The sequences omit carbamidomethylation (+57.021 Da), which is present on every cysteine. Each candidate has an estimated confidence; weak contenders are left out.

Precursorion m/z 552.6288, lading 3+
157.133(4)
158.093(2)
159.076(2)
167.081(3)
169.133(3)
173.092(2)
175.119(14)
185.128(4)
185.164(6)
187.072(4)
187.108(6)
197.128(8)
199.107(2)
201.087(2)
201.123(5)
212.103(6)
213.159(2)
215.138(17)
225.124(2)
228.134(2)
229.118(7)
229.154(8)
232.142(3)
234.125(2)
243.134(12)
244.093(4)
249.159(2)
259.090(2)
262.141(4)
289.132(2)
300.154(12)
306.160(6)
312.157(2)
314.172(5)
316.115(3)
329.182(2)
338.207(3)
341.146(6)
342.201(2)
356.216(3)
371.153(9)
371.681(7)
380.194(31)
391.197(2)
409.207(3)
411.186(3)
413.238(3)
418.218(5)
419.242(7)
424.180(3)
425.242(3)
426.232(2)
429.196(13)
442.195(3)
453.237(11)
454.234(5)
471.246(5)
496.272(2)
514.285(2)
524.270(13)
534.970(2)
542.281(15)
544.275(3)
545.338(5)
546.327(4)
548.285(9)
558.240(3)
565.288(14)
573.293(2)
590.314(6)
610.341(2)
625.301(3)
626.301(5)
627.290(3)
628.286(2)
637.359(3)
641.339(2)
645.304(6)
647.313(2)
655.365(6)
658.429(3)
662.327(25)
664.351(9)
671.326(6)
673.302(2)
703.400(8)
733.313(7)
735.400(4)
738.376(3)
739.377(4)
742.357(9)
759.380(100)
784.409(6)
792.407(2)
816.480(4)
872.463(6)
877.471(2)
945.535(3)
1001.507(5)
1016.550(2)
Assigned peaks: y1 +R = 175.119, y2 +M = 306.160, y3 +I = 419.242, y4 +E = 548.285, y5 +N = 662.327, y6 +P = 759.380, y6²⁺ = 380.194, y7 +I = 872.463, y8 +E = 1001.507, b2 +EI = 243.134, b3 +L = 356.216, b4 +D = 471.246, b5 +A = 542.281, b6 +L = 655.365, b7 +E = 784.409, y1-NH3 = 158.093, y2-NH3 = 289.132, y5-NH3 = 645.304, y6-NH3 = 742.357, y6-NH3²⁺ = 371.681, b2-H2O = 225.124, b3-H2O = 338.207, b4-H2O = 453.237, b5-H2O = 524.270, b6-H2O = 637.359, a2 = 215.138, a5 = 514.285, internal AL-CO = 157.133, internal DA-CO = 159.076, internal AL = 185.128, internal DA = 187.072, internal LD-CO = 201.123, internal PN = 212.103, internal LD = 229.118, internal NE = 244.093, internal ALE = 314.172, internal PNE = 341.146, internal ILD = 342.201, internal ILDA = 413.238, internal DALE = 429.196
Top candidate: EILDALEIPNEIMR (99%)
Modified residues: none
Elemental formula: C72H122N18O24S
Calculated monoisotopic mass: 1654.8600 Da
Intensity explained: 63%
Bond coverage: 12 of 13
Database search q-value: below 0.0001
From protein: Phenylalanine--tRNA ligase beta subunit (pheT, O67620)
Species: Aquifex aeolicus
Stretches of unproven order: E1-I2
Another precursor seems to contribute: LEGTAVAAELLNTLDK, charge 3, m/z 553.31; its peaks: y2 = 262.141, b3 = 300.154, y5 = 590.314, y6 = 703.400, y7 = 816.480

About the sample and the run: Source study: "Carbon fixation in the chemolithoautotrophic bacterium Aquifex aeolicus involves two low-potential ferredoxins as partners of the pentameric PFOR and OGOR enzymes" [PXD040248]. The origin of the sample is Aquifex aeolicus. Sample conditions: strain: VF5; material: cells; medium: SME mineral medium with thiosulfate under H2/CO2; time: late exponential phase; extract: total protein extract (5% SDS), S-Trap digestion. Proteolytic enzyme: trypsin. Instrument: Q Exactive; fragmentation: HCD.